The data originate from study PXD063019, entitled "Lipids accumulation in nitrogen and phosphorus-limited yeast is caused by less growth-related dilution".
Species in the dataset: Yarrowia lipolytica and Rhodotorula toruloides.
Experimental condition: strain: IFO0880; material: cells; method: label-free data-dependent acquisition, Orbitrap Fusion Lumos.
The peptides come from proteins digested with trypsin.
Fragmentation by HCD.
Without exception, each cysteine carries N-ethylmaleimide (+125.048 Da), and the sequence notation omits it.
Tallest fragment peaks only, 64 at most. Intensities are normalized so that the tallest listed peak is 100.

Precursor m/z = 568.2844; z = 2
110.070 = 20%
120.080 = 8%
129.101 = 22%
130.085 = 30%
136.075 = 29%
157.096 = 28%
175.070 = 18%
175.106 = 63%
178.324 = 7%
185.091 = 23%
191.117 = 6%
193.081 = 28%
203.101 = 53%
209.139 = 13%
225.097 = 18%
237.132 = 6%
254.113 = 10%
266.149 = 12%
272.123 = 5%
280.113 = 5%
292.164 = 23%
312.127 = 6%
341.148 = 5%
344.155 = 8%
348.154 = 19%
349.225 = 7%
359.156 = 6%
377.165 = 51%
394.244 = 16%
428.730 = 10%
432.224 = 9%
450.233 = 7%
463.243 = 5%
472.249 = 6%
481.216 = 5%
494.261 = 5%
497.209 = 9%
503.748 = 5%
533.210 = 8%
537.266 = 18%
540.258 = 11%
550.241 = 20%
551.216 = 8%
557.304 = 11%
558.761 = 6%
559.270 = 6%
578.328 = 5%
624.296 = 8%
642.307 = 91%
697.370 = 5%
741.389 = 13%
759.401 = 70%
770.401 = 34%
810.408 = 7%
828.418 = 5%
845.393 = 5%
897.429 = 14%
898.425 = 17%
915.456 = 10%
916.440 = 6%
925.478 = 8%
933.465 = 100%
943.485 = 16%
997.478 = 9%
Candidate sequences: {"TTYKPPAPSSS": "99%"}
Modifications: none
Chemical formula: C50H78N12O18
Mass error: -1.3 ppm
Share of listed intensity explained: 69%
Bonds covered: 6 of 10
Neutral mass: 1134.554 Da
Specificity: one end was not made by the enzyme
Peak assignments:
136.08: immonium Y
175.07: y2-H2O
175.11: a2
185.09: b2-H2O
193.08: y2
203.10: b2
254.11: int PSS-H2O
266.15: int PPA
272.12: int PSS
280.11: y3
292.16: int YK
348.15: b3-H2O
359.16: y4-H2O
377.17: y4
394.24: int KPPA
428.73: b8^2+
450.23: int PPAPS
463.24: b9-H2O^2+
472.25: b9^2+
494.26: b4
537.27: int PPAPSS
624.30: y7-H2O
642.31: y7
741.39: b7-H2O
759.40: b7
770.40: y8
915.46: y9-H2O
916.44: y9-NH3
925.48: b9-H2O
933.47: y9
943.49: b9